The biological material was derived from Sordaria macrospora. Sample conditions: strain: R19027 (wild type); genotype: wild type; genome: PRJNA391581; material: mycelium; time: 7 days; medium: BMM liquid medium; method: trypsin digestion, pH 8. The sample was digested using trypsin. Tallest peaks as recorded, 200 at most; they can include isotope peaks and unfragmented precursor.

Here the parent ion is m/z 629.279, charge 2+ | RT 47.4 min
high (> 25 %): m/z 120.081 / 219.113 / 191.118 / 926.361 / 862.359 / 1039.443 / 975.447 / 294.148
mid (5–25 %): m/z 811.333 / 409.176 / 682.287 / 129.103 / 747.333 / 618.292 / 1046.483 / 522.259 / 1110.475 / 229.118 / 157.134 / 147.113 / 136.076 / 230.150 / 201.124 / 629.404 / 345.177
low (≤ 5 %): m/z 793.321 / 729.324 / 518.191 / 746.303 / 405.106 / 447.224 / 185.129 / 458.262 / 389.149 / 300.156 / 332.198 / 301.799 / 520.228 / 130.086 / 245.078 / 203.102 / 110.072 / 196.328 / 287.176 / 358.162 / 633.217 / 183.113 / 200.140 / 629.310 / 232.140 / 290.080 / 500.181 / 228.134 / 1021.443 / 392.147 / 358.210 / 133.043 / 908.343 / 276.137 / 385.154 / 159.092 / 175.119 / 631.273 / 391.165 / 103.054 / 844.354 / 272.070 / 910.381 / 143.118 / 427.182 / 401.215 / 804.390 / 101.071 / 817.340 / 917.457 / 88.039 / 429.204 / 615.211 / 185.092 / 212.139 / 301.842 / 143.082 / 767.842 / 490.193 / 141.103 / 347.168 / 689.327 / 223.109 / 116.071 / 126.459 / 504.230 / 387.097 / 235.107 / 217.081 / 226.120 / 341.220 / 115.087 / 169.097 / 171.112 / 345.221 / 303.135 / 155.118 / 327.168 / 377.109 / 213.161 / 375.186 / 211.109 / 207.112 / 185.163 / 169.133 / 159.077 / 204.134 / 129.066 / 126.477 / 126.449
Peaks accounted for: 147.113 y(1) | 294.148 y(2) | 409.176 y(3) | 522.259 y(4) | 682.287 y(5) | 811.333 y(6) | 926.361 y(7) | 1039.443 y(8) | 520.228 y(8)^2 | 1110.475 y(9) | 219.113 b(2) | 332.198 b(3) | 447.224 b(4) | 129.103 y(1)-H2O | 130.086 y(1)-NH3 | 230.150 y(2)-CH4SO | 276.137 y(2)-H2O | 345.177 y(3)-CH4SO | 391.165 y(3)-H2O | 392.147 y(3)-NH3 | 458.262 y(4)-CH4SO | 618.292 y(5)-CH4SO | 747.333 y(6)-CH4SO | 793.321 y(6)-H2O | 862.359 y(7)-CH4SO | 908.343 y(7)-H2O | 975.447 y(8)-CH4SO | 1021.443 y(8)-H2O | 1046.483 y(9)-CH4SO | 191.118 a(2) | 157.134 internal AL-CO | 185.129 internal AL | 201.124 internal LD-CO | 217.081 internal DE-CO | 229.118 internal LD | 245.078 internal DE | 272.070 internal EC(+57.02)-H2O | 290.080 internal EC(+57.02) | 300.156 internal ALD | 358.162 internal LDE | 387.097 internal DEC(+57.02)-H2O | 389.149 internal C(+57.02)LD | 405.106 internal DEC(+57.02) | 518.191 internal LDEC(+57.02) | 88.039 Imm-D | 120.081 Imm-F | 133.043 Imm-C(cam)
First choice: FALDEC(+57.02)LDM(+15.99)K
Estimated confidence: 99%
Chemical formula: C53H84N12O19S2
Intensity explained: 87%
Protein match: Adenosine deaminase domain-containing protein (SMACR_07113, A0A8S8ZWW9)
Location: 512-521
Precursor neutral mass: 1256.543 Da
Stretches of unproven order: none